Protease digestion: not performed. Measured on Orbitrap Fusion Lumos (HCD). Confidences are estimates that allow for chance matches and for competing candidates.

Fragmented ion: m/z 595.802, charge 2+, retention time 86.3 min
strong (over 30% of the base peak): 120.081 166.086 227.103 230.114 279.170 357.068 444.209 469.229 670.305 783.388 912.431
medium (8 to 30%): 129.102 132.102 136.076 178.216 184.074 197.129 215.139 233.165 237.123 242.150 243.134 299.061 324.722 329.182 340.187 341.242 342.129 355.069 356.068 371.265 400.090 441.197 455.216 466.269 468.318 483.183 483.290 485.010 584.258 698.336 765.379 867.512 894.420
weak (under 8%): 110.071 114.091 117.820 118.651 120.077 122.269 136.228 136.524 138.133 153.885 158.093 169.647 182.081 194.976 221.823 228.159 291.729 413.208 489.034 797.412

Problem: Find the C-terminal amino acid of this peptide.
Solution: Phenylalanine, i.e. F.

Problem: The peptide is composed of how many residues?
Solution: Peptide length = 10 residues.

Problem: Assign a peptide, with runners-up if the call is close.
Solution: TQVDPEIELF (confidence 99%)

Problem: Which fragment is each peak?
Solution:
  166.086 y1
  279.170 y2
  230.114 b2
  329.182 b3
  444.209 b4
  670.305 b6
  783.388 b7
  912.431 b8
  765.379 b7-H2O
  894.420 b8-H2O
  215.139 internal EI-CO
  227.103 internal PE
  243.134 internal EI
  340.187 internal PEI
  342.129 internal DPE
  441.197 internal VDPE
  455.216 internal DPEI
  469.229 internal PEIE
  120.081 imm(F)

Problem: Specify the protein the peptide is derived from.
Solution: Chloride intracellular channel protein 2 (CLIC2, O15247), residues 8 to 17.

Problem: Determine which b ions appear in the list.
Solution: b2, b3, b4, b6, b7 and b8.